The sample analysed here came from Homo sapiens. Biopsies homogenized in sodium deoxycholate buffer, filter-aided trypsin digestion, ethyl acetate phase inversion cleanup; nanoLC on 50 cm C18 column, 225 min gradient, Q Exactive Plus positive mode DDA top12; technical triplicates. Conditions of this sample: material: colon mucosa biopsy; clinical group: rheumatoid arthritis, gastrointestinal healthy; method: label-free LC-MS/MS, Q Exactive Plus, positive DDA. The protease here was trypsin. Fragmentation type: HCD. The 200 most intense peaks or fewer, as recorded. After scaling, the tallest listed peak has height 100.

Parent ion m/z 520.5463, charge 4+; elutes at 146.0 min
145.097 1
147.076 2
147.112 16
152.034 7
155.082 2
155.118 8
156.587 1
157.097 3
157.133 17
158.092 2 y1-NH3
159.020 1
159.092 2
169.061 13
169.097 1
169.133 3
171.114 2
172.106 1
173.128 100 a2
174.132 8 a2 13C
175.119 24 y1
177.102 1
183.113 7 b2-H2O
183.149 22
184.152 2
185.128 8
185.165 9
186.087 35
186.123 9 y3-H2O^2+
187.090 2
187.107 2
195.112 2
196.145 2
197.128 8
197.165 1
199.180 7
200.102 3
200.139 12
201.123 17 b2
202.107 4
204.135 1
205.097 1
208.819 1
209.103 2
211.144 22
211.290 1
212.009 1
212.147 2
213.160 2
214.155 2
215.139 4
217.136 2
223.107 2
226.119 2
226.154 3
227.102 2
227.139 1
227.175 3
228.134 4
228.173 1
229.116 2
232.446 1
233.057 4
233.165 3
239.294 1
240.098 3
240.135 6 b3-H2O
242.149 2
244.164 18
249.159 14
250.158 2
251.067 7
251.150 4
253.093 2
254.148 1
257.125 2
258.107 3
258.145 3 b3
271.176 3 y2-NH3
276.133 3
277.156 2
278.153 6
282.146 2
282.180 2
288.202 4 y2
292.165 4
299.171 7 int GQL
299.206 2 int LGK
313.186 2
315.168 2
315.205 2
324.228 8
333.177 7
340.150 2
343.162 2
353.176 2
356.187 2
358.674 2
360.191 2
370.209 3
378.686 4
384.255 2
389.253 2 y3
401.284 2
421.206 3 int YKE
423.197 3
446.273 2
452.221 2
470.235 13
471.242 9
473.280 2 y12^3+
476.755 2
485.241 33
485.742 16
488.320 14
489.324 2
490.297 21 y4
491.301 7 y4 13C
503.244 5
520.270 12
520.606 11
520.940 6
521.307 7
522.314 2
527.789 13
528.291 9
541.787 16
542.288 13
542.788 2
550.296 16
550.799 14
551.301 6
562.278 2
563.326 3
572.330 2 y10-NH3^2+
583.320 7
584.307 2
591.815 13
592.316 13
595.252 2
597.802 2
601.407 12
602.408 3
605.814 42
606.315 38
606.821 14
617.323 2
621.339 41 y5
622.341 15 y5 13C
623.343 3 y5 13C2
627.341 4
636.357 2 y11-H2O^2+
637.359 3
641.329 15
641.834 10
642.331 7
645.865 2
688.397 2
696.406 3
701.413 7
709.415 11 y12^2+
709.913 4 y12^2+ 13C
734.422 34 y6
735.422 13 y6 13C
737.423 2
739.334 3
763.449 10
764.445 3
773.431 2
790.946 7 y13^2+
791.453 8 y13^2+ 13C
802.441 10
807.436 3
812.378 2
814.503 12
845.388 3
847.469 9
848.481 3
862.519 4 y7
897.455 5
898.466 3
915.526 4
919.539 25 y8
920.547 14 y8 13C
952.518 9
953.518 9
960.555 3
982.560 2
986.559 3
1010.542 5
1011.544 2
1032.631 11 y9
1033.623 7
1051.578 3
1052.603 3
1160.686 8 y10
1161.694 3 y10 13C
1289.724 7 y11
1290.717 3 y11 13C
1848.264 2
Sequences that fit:
* TVGQLYKEQLGKLMTTLR (confidence 99%)
Modified residues: none | Formula: C92H159N25O27S | Explained intensity: 32% | Backbone bonds with an ion: 15 of 17 | Protein match: Myosin-11 (MYH11, P35749) | Location: 652-669 | Taxon: Homo sapiens | Neutral mass: 2078.156 Da